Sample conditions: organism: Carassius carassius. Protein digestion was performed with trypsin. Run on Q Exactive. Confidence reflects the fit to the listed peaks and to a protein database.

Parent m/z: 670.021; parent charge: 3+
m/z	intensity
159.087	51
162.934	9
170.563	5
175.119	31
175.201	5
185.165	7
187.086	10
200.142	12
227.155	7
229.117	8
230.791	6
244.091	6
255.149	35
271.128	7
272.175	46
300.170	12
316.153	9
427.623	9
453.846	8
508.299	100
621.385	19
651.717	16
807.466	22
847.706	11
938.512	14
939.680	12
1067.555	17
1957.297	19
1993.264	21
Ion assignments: y1 +R = 175.119 | y4 +PVH = 508.299 | y5 +L = 621.385 | y6 +W = 807.466 | y7 +M = 938.512 | b2 +WL = 300.170 | a2 = 272.175 | int. LD = 229.117 | int. DQ = 244.091 | int. LDS = 316.153
Best candidate: WLVLDSIDQMWLPVHR
ID confidence: toss-up
Other contenders: WIVLDSIDQMWLPVHR (long shot)
Precursor neutral mass: 2007.041 Da